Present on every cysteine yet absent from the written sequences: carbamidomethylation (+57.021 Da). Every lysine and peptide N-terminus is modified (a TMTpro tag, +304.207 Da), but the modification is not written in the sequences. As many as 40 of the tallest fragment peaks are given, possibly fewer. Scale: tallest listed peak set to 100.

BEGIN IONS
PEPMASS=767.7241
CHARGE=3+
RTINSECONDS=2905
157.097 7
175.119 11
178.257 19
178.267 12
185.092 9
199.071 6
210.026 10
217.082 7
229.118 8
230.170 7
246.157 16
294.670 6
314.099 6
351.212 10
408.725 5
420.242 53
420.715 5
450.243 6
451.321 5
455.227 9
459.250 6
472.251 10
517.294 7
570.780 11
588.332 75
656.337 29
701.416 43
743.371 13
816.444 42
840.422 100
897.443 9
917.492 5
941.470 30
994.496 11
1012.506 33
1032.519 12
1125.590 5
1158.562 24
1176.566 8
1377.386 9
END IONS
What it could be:
1) DPALDTN(+0.98)GSLATPSPSPEAR: near certain
Mods: deamidation on N7
Formula: C91[13C]7H158N24[15N]2O37
Theoretical neutral mass: 2300.1457 Da
Precursor error: +2.1 ppm
Intensity explained: 83%
Backbone bonds with an ion: 16 of 19
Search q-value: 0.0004
Observed mass: 2300.150 Da
Residues the ladder does not order: G8-S9, P15-S16, P17-E18
Assignments:
157.097 internal PS-CO
175.119 y1
185.092 internal PS
199.071 internal DT-H2O
217.082 internal DT
229.118 internal LD
246.157 y2
420.242 b1
420.715 y8^2
455.227 y4-NH3
472.251 y4
517.294 b2
588.332 b3
656.337 y6
701.416 b4
743.371 y7
816.444 b5
840.422 y8
917.492 b6
941.470 y9
994.496 y10-H2O
1012.506 y10
1032.519 b7
1125.590 y11
1158.562 b9-H2O
1176.566 b9

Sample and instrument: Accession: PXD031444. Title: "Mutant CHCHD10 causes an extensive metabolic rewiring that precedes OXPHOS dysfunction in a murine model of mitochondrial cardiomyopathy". Sample organism: Mus musculus. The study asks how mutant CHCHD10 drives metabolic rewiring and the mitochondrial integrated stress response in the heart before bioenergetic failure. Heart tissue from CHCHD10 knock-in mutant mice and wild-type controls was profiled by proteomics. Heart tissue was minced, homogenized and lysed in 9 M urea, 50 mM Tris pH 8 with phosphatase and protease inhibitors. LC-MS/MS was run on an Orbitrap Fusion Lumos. Protease: trypsin. Recorded with HCD fragmentation (instrument: Orbitrap Fusion Lumos).